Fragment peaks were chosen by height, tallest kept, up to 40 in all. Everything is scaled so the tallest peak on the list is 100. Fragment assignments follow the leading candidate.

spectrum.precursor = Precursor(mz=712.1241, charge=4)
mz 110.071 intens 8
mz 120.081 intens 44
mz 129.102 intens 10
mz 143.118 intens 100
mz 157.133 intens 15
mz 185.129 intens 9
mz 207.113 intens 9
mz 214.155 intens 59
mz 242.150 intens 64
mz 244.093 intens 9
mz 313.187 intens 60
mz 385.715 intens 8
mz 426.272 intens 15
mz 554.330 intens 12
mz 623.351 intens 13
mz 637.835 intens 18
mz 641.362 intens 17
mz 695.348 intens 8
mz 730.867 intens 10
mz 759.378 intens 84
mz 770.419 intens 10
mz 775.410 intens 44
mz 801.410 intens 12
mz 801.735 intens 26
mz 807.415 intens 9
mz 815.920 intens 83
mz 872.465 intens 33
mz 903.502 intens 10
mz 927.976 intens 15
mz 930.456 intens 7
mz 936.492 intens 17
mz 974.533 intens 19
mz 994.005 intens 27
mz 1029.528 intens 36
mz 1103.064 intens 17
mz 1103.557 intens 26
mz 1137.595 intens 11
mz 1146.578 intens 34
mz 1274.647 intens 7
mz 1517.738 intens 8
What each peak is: y6 (775.41), y7 (903.50), y8 (974.53), y9 (1137.60), y10^2+ (637.84), y11^2+ (695.35), y12^2+ (730.87), y13 (1517.74), y13^2+ (759.38), y14^2+ (815.92), y15^2+ (872.47), y16^2+ (936.49), y17^2+ (994.01), y18^2+ (1029.53), y19^2+ (1103.06), y20^2+ (1146.58), b2 (242.15), b3 (313.19), b4 (426.27), b5 (554.33), b6 (641.36), y16-NH3^2+ (927.98), b6-H2O (623.35), b7-H2O (770.42), a1 (143.12), a2 (214.16), internal-AL-CO (157.13), internal-AL (185.13), internal-DQ (244.09), Imm-H (110.07), Imm-F (120.08), y19^2+ M+1 (1103.56)
Interpretation: (+57.02)-IAALQSFADQLIGADHYAKPEIFNR
Probability correct: 70%
Measured neutral mass: 2844.467 Da

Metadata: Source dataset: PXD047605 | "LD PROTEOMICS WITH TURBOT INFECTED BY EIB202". This sample is of Scophthalmus maximus origin. Conditions of this sample: material: liver lipid droplets; time: 48 hours post-injection; treatment: PBS injection (control). Proteins were subjected to digestion with trypsin. Mass spectrometer: Q Exactive HF. Fragmentation method: HCD.